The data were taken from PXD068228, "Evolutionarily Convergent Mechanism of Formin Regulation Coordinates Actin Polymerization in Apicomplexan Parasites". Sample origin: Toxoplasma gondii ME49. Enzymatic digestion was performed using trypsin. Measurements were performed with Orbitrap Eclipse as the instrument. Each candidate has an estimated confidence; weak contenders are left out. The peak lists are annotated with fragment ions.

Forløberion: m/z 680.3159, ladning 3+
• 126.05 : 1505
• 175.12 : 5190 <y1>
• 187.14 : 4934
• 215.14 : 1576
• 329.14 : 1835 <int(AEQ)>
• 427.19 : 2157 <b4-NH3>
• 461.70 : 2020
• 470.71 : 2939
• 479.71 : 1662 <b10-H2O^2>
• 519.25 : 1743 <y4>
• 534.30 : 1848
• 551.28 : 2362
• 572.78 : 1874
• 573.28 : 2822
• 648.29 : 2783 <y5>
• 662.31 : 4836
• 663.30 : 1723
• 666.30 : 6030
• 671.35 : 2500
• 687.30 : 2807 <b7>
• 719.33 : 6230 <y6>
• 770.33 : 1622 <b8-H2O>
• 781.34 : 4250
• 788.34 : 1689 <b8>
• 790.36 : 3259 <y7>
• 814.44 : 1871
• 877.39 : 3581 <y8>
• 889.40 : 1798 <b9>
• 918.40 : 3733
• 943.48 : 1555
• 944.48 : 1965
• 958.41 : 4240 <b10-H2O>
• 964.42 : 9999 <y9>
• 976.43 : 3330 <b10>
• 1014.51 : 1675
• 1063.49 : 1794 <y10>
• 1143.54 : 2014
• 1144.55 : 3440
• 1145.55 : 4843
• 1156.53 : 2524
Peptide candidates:
  RTDAEGGTTSVSSAAEQSER [firm, 99%]
Formula: C78H131N27O37; Precursor mass error: +2.9 ppm; Intensity explained: 46%; Bonds covered: 11 of 19; Source protein: PLU-1 family protein (TGME49_253750, S8F7G4); Residues whose order the peaks leave open: R1-G7, Q17-E19